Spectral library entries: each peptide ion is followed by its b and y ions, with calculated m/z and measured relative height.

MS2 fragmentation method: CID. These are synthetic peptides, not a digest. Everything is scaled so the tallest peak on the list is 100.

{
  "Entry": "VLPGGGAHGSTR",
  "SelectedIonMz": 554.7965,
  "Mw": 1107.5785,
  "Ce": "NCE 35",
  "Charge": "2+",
  "Mz": [448.72, 896.43, 505.26, 481.28, 213.16, 689.37, 420.22, 424.26, 343.17, 742.36, 934.47, 833.43, 371.68, 175.12, 799.38, 685.34, 746.39, 400.19, 628.32, 276.17, 363.20, 367.23, 417.22, 310.21, 345.19, 1009.52, 552.31],
  "rel_int": [100, 6, 3, 2, 1, 1, 1, 1, 1, 1, 1, 1, 1, 1, 1, 1, 1, 1, 1, 1, 1, 1, 1, 1, 1, 1, 1],
  "ion": ["y10++", "y10", "y11++", "b6", "b2", "b8", "y4", "b5", "y7++", "y8", "b11", "b10", "y8++", "y1", "y9", "y7", "b9", "y9++", "y6", "y2", "y3", "b4", "b10++", "b3", "b8++", "y11", "b7"]
}

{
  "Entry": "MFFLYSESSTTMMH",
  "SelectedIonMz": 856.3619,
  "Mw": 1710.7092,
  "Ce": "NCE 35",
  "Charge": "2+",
  "Mz": [1010.39, 1173.46, 794.32, 426.18, 707.29, 702.33, 923.36, 539.27, 620.25, 1286.54, 717.31, 519.21, 1005.44, 918.41, 789.36, 1433.61, 418.16, 279.12, 1092.47, 1556.65, 287.12, 1193.52, 1294.57, 587.23, 1425.61, 643.77, 462.18],
  "rel_int": [100, 72, 49, 34, 30, 30, 27, 19, 19, 18, 17, 15, 14, 14, 12, 11, 9, 6, 5, 5, 4, 3, 3, 2, 1, 1, 1],
  "ion": ["y9", "y10", "y7", "b3", "y6", "b5", "y8", "b4", "y5", "y11", "y12++", "y4", "b8", "b7", "b6", "y12", "y3", "b2", "b9", "b13", "y2", "b10", "b11", "y10++", "b12", "y11++", "y8++"]
}

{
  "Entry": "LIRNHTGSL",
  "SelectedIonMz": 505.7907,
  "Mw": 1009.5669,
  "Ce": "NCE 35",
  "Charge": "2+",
  "Mz": [497.32, 440.24, 634.38, 449.25, 368.22, 396.73, 784.41, 377.20, 383.28, 392.71, 219.13, 735.43, 317.69, 628.30, 792.45, 514.26, 227.18, 276.16, 897.49, 879.48],
  "rel_int": [100, 34, 23, 17, 17, 12, 6, 5, 4, 3, 3, 3, 2, 2, 2, 1, 1, 1, 1, 1],
  "ion": ["b4", "b8++", "b5", "y8++", "b6++", "b7++", "y7", "y4", "b3", "y7++", "y2", "b6", "b5++", "y6", "b7", "y5", "b2", "y3", "y8", "b8"]
}

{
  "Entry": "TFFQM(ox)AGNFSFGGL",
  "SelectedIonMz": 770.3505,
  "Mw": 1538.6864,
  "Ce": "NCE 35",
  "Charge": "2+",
  "Mz": [742.32, 1060.46, 480.25, 627.31, 798.38, 869.42, 1016.45, 671.29, 799.34, 1294.56, 1147.49, 913.39, 393.21, 1144.51, 741.36, 524.25, 396.19, 246.14, 249.12, 1351.58, 1408.60, 1291.58],
  "rel_int": [100, 91, 88, 79, 75, 70, 67, 67, 57, 56, 55, 45, 45, 42, 35, 31, 22, 14, 9, 9, 7, 1],
  "ion": ["b6", "b9", "y5", "y6", "y8", "y9", "y10", "b5", "b7", "b11", "b10", "b8", "y4", "y11", "y7", "b4", "b3", "y3", "b2", "b12", "b13", "y12"]
}

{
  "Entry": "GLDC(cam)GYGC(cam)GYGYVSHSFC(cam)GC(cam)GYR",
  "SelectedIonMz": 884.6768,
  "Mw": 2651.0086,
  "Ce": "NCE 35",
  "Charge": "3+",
  "Mz": [993.89, 1103.93, 1075.42, 1241.46, 856.85, 775.32, 1183.95, 666.26, 867.34, 965.38, 615.74, 772.29, 1006.39, 1230.48, 746.81, 665.28, 723.28, 612.26, 919.35, 572.23, 1020.89, 940.33, 940.87, 503.19, 1143.45, 446.17, 1323.48, 1129.41, 1049.40, 460.18, 1329.55, 1157.92, 1160.41, 286.14, 555.23, 1509.58, 1422.55, 395.20, 1298.00, 1492.61, 1549.63, 338.18, 278.12, 1646.64, 1712.69],
  "rel_int": [100, 65, 30, 21, 19, 19, 12, 11, 11, 9, 6, 6, 5, 5, 5, 4, 4, 3, 3, 3, 3, 3, 3, 2, 2, 2, 2, 1, 1, 1, 1, 1, 1, 1, 1, 1, 1, 1, 1, 1, 1, 1, 1, 1, 1],
  "ion": ["y17++", "y19++", "y18++", "y21++", "y14++", "y13++", "y20++", "b6", "b16++", "y16++", "y10++", "y6", "y8", "y10", "y12++", "y11++", "b7", "y5", "y7", "y9++", "b18++", "b9", "b17++", "b5", "y9", "b4", "b12", "b20++", "b19++", "y7++", "y11", "b21++", "b11", "b3", "y4", "b14", "b13", "y3", "y22++", "y12", "y13", "y2", "y4++", "b15", "y14"]
}